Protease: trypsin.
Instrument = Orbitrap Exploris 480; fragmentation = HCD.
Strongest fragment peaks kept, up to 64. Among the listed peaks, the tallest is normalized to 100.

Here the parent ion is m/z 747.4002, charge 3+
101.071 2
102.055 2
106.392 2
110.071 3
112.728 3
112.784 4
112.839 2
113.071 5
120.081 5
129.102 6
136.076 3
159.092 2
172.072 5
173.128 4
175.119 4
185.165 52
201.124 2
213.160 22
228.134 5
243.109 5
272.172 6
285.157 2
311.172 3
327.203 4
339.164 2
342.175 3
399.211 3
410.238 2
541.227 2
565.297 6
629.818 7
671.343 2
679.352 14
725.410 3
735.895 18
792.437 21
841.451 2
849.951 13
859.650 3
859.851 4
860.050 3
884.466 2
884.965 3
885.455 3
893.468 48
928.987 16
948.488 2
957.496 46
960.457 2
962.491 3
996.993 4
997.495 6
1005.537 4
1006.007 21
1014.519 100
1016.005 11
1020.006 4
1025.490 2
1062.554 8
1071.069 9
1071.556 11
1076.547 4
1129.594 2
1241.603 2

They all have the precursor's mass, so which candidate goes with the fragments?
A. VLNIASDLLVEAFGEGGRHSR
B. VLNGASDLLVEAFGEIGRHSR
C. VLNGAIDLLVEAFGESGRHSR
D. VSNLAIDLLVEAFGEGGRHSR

B (VLNGASDLLVEAFGEIGRHSR). Series b and y, matched ions: 7 for A, 17 for B, 9 for C and 3 for D.

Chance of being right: 0.99
Fragment assignments: 102.055 (immonium E); 110.071 (immonium H); 120.081 (immonium F); 172.072 (internal NG); 175.119 (y(1)); 185.165 (a(2)); 213.160 (b(2)); 228.134 (internal LN); 243.109 (internal NGA); 285.157 (internal LNG); 327.203 (b(3)); 399.211 (y(3)); 565.297 (y(10) 2+); 629.818 (y(11) 2+); 679.352 (y(12) 2+); 725.410 (y(6)); 735.895 (y(13) 2+); 792.437 (y(14) 2+); 849.951 (y(15) 2+); 884.466 (y(16)-H2O 2+); 884.965 (y(16)-H2O 2+ isotope); 893.468 (y(16) 2+); 928.987 (y(17) 2+); 948.488 (y(18)-H2O 2+); 957.496 (y(18) 2+); 1006.007 (y(19)-NH3 2+); 1014.519 (y(19) 2+); 1062.554 (y(20)-NH3 2+); 1071.069 (y(20) 2+); 1129.594 (y(10)); 1241.603 (y(11)-NH3)